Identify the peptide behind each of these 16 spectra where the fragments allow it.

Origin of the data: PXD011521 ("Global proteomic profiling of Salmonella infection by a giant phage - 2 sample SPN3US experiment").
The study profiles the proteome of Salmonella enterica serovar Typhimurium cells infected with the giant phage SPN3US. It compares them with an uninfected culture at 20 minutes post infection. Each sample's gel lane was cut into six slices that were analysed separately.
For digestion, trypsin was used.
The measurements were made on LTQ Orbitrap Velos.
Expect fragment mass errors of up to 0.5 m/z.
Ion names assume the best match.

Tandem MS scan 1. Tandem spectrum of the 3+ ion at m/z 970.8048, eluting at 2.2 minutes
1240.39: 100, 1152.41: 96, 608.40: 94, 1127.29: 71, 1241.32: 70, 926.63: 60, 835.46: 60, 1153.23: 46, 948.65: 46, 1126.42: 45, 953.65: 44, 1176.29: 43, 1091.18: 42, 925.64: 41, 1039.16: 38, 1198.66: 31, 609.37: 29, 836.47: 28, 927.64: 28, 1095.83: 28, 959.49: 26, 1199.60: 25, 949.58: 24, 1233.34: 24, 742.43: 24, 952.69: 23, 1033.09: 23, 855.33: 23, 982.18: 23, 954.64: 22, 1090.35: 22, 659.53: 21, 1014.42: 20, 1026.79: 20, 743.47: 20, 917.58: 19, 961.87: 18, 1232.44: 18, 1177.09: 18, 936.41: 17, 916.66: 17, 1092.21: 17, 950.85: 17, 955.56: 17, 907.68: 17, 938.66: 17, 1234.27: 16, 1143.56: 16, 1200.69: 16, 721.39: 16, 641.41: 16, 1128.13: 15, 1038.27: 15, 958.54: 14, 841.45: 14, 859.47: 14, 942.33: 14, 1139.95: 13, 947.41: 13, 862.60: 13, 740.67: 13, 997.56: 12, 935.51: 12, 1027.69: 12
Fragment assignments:
* 608.40 = y5
* 721.39 = y6
* 835.46 = y7
* 948.65 = y8
* 740.67 = y12++
* 926.63 = y15++
* 1026.79 = y17++
* 1091.18 = y18++
* 1126.42 = y19++
* 1176.29 = y20++
* 1240.39 = y21++
* 659.53 = b5
* 859.47 = b7
* 925.64 = b15++
* 982.18 = b16++
* 1095.83 = b18++
* 1152.41 = b19++
* 641.41 = b5-H2O
* 841.45 = b7-H2O
* 609.37 = y5 13C
* 836.47 = y7 13C
* 949.58 = y8 13C
Proposed peptide: [Acetyl]-EFIQVAEEAEQDFRDLLNIPSNYK (45%)

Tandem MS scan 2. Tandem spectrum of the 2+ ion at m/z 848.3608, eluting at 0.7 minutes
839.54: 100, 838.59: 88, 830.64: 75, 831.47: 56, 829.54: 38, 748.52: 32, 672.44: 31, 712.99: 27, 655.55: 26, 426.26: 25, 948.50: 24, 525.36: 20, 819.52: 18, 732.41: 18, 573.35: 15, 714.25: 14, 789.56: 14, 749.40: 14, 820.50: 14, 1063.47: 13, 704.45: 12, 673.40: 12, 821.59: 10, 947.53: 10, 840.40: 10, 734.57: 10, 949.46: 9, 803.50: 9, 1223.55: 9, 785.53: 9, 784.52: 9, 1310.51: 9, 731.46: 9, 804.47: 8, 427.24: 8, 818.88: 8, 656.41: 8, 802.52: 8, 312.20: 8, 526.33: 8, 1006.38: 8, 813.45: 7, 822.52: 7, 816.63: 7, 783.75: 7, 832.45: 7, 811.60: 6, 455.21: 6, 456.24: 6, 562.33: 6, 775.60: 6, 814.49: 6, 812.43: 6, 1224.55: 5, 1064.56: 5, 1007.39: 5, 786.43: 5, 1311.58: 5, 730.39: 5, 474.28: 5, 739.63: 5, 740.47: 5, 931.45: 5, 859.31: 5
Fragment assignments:
* 312.20 = y2
* 426.26 = y3
* 525.36 = y4
* 672.44 = y5
* 819.52 = y6
* 948.50 = y7
* 1063.47 = y8
* 1223.55 = y9
* 1310.51 = y10
* 712.99 = y11++
* 748.52 = y12++
* 802.52 = y6-NH3
* 931.45 = y7-NH3
* 455.21 = b5-H2O
* 730.39 = b7-H2O
* 859.31 = b8-H2O
* 1006.38 = b9-H2O
* 839.54 = precursor-H2O++
* 427.24 = y3 13C
* 526.33 = y4 13C
* 673.40 = y5 13C
* 949.46 = y7 13C
* 1064.56 = y8 13C
* 1224.55 = y9 13C
* 1311.58 = y10 13C
Proposed peptide: EAANSC[Carbamidomethyl]DQ[Deamidated]FFVNHR (75%) / EAANSC[Carbamidomethyl]DQFFVN[Deamidated]HR (15%)
Localization is not certain.

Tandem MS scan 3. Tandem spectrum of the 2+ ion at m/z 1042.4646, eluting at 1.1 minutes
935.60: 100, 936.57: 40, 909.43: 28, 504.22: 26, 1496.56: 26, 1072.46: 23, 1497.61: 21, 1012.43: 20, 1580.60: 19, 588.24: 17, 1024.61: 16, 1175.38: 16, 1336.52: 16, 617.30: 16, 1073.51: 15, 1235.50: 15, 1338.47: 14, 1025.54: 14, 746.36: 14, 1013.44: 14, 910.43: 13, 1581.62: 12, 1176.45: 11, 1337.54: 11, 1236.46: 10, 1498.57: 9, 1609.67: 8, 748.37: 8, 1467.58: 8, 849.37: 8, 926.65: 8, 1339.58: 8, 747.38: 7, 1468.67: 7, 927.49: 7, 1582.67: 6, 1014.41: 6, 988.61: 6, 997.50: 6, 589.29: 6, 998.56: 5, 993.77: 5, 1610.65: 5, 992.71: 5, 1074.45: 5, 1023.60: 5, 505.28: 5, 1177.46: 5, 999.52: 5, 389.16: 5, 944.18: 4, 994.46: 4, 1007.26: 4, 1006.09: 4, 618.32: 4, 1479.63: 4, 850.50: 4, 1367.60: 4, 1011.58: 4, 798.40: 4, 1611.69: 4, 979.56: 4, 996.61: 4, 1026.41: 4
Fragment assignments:
* 389.16 = y3
* 504.22 = y4
* 617.30 = y5
* 746.36 = y6
* 909.43 = y7
* 1072.46 = y8
* 1235.50 = y9
* 1336.52 = y10
* 1496.56 = y11
* 1609.67 = y12
* 935.60 = y14++
* 588.24 = b5
* 748.37 = b6
* 849.37 = b7
* 1012.43 = b8
* 1175.38 = b9
* 1338.47 = b10
* 1467.58 = b11
* 1580.60 = b12
* 1479.63 = y11-NH3
* 994.46 = b8-H2O
* 505.28 = y4 13C
* 589.29 = b5 13C
* 747.38 = y6 13C
* 850.50 = b7 13C
* 910.43 = y7 13C
* 1013.44 = b8 13C
* 1073.51 = y8 13C
* 1176.45 = b9 13C
* 1236.46 = y9 13C
* 1337.54 = y10 13C
* 1339.58 = b10 13C
* 1468.67 = b11 13C
* 1497.61 = y11 13C
* 1581.62 = b12 13C
* 1610.65 = y12 13C
Proposed peptide: VDPYLC[Carbamidomethyl]TYYYEIN[Deamidated]NQK (65%) / VDPYLC[Carbamidomethyl]TYYYEINNQ[Deamidated]K (20%) / VDPYLC[Carbamidomethyl]TYYYEINN[Deamidated]QK (15%)
Localization is not certain.

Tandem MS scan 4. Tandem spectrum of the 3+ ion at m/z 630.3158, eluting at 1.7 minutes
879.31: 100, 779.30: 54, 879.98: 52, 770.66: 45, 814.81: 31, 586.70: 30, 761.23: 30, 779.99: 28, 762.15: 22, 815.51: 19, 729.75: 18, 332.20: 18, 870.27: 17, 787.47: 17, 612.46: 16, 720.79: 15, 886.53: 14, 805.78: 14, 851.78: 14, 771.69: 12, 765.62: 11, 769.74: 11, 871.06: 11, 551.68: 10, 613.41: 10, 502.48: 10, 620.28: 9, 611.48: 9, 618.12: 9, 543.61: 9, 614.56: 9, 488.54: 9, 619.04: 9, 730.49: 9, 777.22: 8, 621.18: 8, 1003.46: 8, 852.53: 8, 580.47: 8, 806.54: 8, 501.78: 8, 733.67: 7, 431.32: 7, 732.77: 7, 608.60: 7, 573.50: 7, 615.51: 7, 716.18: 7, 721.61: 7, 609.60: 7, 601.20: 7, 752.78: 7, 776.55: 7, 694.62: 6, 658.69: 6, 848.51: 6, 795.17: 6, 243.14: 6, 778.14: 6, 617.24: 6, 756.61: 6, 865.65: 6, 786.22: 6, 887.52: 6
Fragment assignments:
* 332.20 = y3
* 787.47 = y7
* 886.53 = y8
* 694.62 = y13++
* 851.78 = y16++
* 1003.46 = b10
* 502.48 = b10++
* 551.68 = b11++
* 779.30 = b15++
* 814.81 = b16++
* 879.31 = b17++
* 243.14 = y2-H2O
* 770.66 = b15-H2O++
* 729.75 = y14++ or b14++
* 887.52 = y8 13C
Proposed peptide: SVDEAAN[Deamidated]SDIVDKLVAEL (95%)
Theoretical neutral mass: 1887.9313 Da
Cleavages seen: 7 of 17

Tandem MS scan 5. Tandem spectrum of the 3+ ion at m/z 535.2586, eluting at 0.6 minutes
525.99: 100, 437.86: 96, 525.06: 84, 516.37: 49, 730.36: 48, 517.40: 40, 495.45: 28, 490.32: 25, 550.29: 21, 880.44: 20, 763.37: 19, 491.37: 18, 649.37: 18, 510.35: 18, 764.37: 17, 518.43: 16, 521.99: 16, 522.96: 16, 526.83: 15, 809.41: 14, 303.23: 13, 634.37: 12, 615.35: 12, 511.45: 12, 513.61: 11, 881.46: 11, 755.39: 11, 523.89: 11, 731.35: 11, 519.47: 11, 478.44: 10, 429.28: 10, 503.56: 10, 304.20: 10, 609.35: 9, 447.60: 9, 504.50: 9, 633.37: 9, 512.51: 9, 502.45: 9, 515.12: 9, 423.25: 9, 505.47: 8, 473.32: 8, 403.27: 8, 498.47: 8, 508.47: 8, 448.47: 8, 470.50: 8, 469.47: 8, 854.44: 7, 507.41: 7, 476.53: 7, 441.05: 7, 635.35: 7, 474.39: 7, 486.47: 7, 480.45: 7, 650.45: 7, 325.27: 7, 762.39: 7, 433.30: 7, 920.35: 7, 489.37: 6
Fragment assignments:
* 403.27 = y3
* 550.29 = y4
* 649.37 = y5
* 325.27 = y5++
* 437.86 = y7++
* 495.45 = y8++
* 615.35 = b6
* 730.36 = b7
* 478.44 = b9++
* 650.45 = y5 13C
* 731.35 = b7 13C
Proposed peptide: SKNN[Deamidated]GIDPQVM[Oxidation]VER (80%) / SKN[Deamidated]NGIDPQVM[Oxidation]VER (15%)
Localization is not certain.

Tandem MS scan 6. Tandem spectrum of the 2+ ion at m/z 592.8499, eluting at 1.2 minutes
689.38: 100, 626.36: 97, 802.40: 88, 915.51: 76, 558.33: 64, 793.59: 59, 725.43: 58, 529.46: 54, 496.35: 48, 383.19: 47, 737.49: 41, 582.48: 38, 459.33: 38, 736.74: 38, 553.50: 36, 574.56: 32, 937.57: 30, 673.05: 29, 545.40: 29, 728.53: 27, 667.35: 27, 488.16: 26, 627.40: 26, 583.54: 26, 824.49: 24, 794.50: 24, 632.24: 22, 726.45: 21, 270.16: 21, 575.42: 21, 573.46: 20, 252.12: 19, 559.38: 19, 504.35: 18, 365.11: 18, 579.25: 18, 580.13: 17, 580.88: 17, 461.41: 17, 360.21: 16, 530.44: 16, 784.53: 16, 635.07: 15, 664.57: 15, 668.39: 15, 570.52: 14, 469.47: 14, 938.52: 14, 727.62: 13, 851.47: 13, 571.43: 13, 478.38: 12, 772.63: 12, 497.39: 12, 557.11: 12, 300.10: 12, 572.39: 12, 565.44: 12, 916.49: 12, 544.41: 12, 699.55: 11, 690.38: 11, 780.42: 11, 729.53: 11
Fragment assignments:
* 488.16 = y4
* 545.40 = y5
* 632.24 = y6
* 689.38 = y7
* 802.40 = y8
* 915.51 = y9
* 270.16 = b2
* 383.19 = b3
* 496.35 = b4
* 553.50 = b5
* 252.12 = b2-H2O
* 365.11 = b3-H2O
* 478.38 = b4-H2O
* 784.53 = b8 or y8-H2O
* 497.39 = b4 13C
* 690.38 = y7 13C
* 916.49 = y9 13C
Proposed peptide: [Acetyl]-VQLLGSGSILR (85%)
Theoretical neutral mass: 1183.6925 Da
Cleavages seen: 6 of 10

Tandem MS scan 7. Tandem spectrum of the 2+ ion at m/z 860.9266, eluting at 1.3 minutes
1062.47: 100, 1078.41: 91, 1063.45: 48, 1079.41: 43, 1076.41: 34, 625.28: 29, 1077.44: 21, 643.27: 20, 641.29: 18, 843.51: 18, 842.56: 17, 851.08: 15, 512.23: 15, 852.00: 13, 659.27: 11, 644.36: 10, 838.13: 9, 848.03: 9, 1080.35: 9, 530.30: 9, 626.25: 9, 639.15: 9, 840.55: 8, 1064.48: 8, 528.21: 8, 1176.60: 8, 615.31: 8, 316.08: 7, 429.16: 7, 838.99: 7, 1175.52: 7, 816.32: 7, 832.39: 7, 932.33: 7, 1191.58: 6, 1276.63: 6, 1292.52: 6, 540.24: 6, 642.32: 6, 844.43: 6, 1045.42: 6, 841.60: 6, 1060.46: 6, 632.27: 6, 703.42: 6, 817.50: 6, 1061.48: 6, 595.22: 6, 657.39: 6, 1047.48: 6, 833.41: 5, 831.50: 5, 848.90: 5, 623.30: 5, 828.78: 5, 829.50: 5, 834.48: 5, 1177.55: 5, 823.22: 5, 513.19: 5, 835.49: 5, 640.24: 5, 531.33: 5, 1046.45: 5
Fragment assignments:
* 595.22 = y5
* 1078.41 = y9
* 1191.58 = y10
* 1292.52 = y11
* 703.42 = y12++
* 316.08 = b2
* 429.16 = b3
* 530.30 = b4
* 643.27 = b5
* 1060.46 = y9-H2O
* 512.23 = b4-H2O
* 625.28 = b5-H2O
* 615.31 = a5
* 513.19 = b4-H2O 13C
* 626.25 = b5-H2O 13C
* 644.36 = b5 13C
* 1079.41 = y9 13C
Proposed peptide: WELTIP[Oxidation]QELAYGER (30%)

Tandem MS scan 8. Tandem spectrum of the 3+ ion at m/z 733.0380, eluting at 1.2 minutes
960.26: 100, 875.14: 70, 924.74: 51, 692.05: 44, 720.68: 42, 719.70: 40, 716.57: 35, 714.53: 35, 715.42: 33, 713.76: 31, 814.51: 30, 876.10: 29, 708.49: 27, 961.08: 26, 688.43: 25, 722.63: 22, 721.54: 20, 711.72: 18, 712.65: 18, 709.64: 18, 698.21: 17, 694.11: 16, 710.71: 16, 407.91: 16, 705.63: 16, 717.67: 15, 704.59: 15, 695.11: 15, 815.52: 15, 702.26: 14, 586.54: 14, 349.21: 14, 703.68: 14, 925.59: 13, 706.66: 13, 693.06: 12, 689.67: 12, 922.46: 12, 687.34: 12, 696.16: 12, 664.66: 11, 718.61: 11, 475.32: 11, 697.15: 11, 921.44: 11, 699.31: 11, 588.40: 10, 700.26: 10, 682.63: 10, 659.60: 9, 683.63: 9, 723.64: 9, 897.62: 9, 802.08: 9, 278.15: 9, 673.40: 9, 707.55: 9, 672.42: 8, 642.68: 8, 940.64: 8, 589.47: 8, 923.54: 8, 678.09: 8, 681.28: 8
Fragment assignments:
* 475.32 = y5
* 588.40 = y6
* 814.51 = y8
* 586.54 = y11++
* 716.57 = y13++
* 875.14 = y16++
* 924.74 = y17++
* 960.26 = y18++
* 278.15 = b2
* 349.21 = b3
* 692.05 = b12++
* 815.52 = y8 13C
Proposed peptide: NYAVGM[Oxidation]IFLNKDPELAAASR at M+1 (95%)
Theoretical neutral mass: 2195.1045 Da
Cleavages seen: 8 of 19

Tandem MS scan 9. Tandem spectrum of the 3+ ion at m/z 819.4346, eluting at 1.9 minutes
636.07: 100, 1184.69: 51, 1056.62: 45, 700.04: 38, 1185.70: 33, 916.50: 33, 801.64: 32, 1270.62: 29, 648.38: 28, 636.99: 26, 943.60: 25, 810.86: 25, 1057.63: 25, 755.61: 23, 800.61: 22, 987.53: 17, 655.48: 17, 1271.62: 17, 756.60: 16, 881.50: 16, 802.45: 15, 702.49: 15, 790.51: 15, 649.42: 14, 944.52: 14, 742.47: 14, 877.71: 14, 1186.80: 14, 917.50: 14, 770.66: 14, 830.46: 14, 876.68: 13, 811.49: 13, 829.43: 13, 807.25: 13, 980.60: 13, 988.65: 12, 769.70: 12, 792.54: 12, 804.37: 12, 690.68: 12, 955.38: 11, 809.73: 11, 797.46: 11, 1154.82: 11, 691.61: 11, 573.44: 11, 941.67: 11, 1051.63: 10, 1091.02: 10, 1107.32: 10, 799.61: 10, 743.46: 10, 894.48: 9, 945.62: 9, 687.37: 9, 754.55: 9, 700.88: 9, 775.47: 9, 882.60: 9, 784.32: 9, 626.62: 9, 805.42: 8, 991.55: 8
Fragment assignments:
* 655.48 = y5
* 742.47 = y6
* 829.43 = y7
* 916.50 = y8
* 987.53 = y9
* 1270.62 = y11
* 636.07 = y11++
* 700.04 = y12++
* 941.67 = y16++
* 1107.32 = y19++
* 573.44 = b5
* 702.49 = b6
* 830.46 = b7
* 943.60 = b8
* 1056.62 = b9
* 1184.69 = b10
* 1154.82 = b20++
* 811.49 = y7-H2O
* 917.50 = y8 13C
* 944.52 = b8 13C
* 988.65 = y9 13C
* 1057.63 = b9 13C
* 1185.70 = b10 13C
* 1271.62 = y11 13C
Proposed peptide: LQFALEQLIQPWASSSFM[Oxidation]LTK at M+2 (90%)
Theoretical neutral mass: 2453.2665 Da
Cleavages seen: 13 of 20

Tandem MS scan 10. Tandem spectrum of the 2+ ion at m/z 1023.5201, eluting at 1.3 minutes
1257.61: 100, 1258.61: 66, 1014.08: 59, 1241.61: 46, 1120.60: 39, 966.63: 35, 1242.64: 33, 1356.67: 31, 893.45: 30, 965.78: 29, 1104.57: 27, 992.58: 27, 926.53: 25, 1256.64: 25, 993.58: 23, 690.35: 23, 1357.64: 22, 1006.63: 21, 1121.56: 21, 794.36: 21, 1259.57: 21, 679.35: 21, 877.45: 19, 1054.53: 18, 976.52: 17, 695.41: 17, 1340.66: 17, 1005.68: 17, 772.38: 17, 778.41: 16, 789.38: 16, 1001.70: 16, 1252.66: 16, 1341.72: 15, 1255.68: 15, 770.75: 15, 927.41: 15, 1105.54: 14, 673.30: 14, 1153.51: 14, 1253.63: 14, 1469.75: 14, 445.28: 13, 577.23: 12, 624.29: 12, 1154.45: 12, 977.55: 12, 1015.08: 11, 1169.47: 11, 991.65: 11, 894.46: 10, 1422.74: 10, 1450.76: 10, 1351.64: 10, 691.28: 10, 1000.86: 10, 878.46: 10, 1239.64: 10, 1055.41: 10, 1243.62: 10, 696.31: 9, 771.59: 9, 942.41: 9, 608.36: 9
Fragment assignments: none
Proposed peptide: unidentified

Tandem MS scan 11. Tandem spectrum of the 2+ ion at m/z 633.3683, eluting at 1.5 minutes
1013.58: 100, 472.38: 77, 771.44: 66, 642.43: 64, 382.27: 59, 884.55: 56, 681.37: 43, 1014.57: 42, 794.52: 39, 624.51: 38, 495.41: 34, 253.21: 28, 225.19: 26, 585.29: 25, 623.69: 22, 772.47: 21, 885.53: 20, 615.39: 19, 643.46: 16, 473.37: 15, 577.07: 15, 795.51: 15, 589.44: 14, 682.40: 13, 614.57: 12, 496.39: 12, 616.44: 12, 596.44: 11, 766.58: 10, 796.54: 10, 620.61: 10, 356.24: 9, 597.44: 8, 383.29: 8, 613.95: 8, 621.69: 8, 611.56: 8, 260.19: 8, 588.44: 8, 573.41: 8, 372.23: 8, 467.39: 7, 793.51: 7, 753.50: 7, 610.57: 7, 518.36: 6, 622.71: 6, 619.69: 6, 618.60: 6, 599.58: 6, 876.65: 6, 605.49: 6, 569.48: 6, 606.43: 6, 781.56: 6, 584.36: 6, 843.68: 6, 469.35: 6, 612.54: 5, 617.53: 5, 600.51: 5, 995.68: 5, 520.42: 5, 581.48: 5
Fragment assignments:
* 260.19 = y2
* 472.38 = y4
* 585.29 = y5
* 642.43 = y6
* 771.44 = y7
* 884.55 = y8
* 1013.58 = y9
* 253.21 = b2
* 382.27 = b3
* 495.41 = b4
* 681.37 = b6
* 794.52 = b7
* 753.50 = y7-H2O
* 995.68 = y9-H2O
* 225.19 = a2
* 467.39 = a4
* 596.44 = a5
* 624.51 = precursor-H2O++
* 383.29 = b3 13C
* 473.37 = y4 13C
* 496.39 = b4 13C
* 643.46 = y6 13C
* 682.40 = b6 13C
* 772.47 = y7 13C
* 795.51 = b7 13C
* 885.53 = y8 13C
* 1014.57 = y9 13C
Proposed peptide: [Delta:H(2)C(2)]-ILEIEGLPDLK (85%)
Theoretical neutral mass: 1264.7279 Da
Cleavages seen: 7 of 10

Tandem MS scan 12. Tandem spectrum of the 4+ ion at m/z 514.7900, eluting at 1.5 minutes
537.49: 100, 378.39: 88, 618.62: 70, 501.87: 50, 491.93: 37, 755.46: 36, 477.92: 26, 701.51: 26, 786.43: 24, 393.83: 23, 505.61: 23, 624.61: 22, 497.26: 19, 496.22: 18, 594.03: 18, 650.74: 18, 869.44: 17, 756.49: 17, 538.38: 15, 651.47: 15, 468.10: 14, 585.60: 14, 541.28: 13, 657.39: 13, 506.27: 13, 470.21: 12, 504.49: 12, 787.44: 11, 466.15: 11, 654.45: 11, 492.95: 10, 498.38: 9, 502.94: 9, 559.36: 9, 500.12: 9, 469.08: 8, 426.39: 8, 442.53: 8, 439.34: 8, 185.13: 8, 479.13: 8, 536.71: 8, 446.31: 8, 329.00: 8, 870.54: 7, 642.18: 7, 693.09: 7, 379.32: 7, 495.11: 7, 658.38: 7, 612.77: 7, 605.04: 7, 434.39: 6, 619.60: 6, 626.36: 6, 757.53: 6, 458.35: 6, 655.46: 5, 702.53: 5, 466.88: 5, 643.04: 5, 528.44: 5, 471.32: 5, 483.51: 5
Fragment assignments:
* 501.87 = y9++
* 537.49 = y10++
* 594.03 = y11++
* 650.74 = y12++
* 468.10 = y13+++
* 624.61 = y18+++
* 185.13 = b2
* 470.21 = b5
* 541.28 = b6
* 654.45 = b7
* 755.46 = b8
* 378.39 = b8++
* 869.44 = b9
* 491.93 = b10++
* 701.51 = y6 or y13++
* 471.32 = b5 13C
* 655.46 = b7 13C
* 756.49 = b8 13C
* 870.54 = b9 13C
Proposed peptide: LAVGEALTNIAATEIGDIKR at M+1 (99%)
Theoretical neutral mass: 2054.1372 Da
Cleavages seen: 8 of 19

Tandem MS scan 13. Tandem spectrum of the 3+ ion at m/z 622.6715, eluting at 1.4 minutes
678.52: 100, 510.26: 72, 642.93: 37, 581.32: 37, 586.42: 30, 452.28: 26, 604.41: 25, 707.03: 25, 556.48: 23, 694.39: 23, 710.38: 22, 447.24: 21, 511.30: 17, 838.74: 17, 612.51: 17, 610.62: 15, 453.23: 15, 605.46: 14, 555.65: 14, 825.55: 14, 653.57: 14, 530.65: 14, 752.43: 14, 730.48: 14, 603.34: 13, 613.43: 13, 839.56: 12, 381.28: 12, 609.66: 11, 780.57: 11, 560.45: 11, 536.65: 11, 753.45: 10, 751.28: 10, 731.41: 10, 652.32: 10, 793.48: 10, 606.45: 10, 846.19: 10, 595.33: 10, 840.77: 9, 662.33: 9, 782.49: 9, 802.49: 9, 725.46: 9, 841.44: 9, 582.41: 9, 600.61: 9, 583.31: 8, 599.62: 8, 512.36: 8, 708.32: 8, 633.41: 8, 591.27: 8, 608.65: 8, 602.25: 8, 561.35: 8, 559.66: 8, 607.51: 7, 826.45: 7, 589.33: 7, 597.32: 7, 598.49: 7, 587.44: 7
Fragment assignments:
* 510.26 = y4
* 581.32 = y5
* 694.39 = y6
* 793.48 = y7
* 602.25 = y11++
* 591.27 = b5
* 662.33 = b6
* 586.42 = b11++
* 642.93 = b12++
* 678.52 = b13++
* 707.03 = b14++
* 780.57 = b15++
* 846.19 = b16++
* 511.30 = y4 13C
* 582.41 = y5 13C
Proposed peptide: KIDAYAPDVVVLAGFMR at M+1 (99%)
Theoretical neutral mass: 1863.9917 Da
Cleavages seen: 9 of 16

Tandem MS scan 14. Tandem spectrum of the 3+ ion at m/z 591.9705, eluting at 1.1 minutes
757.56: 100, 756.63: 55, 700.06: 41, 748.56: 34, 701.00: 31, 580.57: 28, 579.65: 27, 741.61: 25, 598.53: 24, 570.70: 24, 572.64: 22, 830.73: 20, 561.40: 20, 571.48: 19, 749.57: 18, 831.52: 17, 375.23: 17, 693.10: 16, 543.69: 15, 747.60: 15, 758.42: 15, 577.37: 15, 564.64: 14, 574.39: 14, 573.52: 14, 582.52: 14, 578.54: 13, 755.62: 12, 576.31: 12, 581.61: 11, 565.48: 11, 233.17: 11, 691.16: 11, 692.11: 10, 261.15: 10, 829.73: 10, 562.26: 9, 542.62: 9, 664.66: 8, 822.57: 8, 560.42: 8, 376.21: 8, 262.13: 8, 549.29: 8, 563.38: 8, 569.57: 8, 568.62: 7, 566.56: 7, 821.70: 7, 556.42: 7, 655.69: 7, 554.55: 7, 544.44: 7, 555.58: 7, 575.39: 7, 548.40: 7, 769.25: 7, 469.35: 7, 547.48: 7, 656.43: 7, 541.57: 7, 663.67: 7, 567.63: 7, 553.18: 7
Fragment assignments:
* 469.35 = y4
* 700.06 = y12++
* 757.56 = y13++
* 261.15 = b2
* 375.23 = b3
* 748.56 = y13-H2O++
* 233.17 = a2
Proposed peptide: IFNADW[Dioxidation]IIDGKPQPK (80%)

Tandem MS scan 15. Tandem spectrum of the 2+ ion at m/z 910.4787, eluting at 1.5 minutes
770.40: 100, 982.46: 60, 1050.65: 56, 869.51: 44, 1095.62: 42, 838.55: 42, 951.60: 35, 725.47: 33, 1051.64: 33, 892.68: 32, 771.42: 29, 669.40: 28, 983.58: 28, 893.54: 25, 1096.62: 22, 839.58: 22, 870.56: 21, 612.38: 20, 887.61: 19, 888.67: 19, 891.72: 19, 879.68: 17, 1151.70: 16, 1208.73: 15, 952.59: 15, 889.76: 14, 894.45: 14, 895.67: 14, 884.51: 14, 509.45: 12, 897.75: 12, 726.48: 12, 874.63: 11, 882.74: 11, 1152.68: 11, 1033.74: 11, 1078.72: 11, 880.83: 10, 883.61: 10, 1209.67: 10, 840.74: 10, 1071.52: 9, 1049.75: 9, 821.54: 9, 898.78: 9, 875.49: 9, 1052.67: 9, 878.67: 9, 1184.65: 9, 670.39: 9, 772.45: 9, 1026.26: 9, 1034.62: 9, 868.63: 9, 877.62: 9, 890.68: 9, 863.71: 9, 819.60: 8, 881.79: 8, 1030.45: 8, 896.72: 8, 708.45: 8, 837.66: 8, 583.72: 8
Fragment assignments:
* 509.45 = y5
* 669.40 = y6
* 770.40 = y7
* 869.51 = y8
* 982.46 = y9
* 1095.62 = y10
* 1208.73 = y11
* 612.38 = b5
* 725.47 = b6
* 838.55 = b7
* 951.60 = b8
* 1050.65 = b9
* 1151.70 = b10
* 708.45 = b6-NH3
* 821.54 = b7-NH3
* 670.39 = y6 13C
* 726.48 = b6 13C
* 771.42 = y7 13C
* 839.58 = b7 13C
* 870.56 = y8 13C
* 952.59 = b8 13C
* 983.58 = y9 13C
* 1051.64 = b9 13C
* 1096.62 = y10 13C
* 1152.68 = b10 13C
* 1209.67 = y11 13C
Proposed peptide: [Acetyl]-VLNNEIILVTC[Carbamidomethyl]GSAFK (90%)
Theoretical neutral mass: 1818.9550 Da
Cleavages seen: 7 of 15

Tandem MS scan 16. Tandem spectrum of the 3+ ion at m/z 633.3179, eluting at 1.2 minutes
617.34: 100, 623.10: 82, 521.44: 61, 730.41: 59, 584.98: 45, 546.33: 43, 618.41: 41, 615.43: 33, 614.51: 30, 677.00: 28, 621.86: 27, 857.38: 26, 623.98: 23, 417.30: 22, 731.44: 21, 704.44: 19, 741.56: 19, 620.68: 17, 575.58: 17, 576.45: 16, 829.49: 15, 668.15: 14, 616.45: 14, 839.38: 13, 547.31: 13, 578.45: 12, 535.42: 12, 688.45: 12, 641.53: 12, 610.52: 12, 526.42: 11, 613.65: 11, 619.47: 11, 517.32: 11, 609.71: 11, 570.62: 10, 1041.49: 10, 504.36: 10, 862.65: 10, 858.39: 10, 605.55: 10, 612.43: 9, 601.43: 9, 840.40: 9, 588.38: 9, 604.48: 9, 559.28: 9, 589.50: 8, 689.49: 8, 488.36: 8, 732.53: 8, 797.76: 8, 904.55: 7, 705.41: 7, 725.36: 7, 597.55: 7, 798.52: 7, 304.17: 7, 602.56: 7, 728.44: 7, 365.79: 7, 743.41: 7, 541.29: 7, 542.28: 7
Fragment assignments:
* 304.17 = y2
* 417.30 = y3
* 546.33 = y4
* 617.34 = y5
* 730.41 = y6
* 365.79 = y6++
* 829.49 = y7
* 1041.49 = y9
* 521.44 = y9++
* 578.45 = y10++
* 743.41 = b7
* 857.38 = b8
* 535.42 = b10++
* 584.98 = b11++
* 641.53 = b12++
* 677.00 = b13++
* 741.56 = b14++
* 862.65 = b16++
* 725.36 = b7-H2O
* 839.38 = b8-H2O
* 526.42 = b10-H2O++
* 547.31 = y4 13C
* 618.41 = y5 13C
* 731.44 = y6 13C
* 858.39 = b8 13C
Proposed peptide: EKEAN[Deamidated]GLNPDVLAEIER (90%)
Theoretical neutral mass: 1896.9429 Da
Cleavages seen: 9 of 16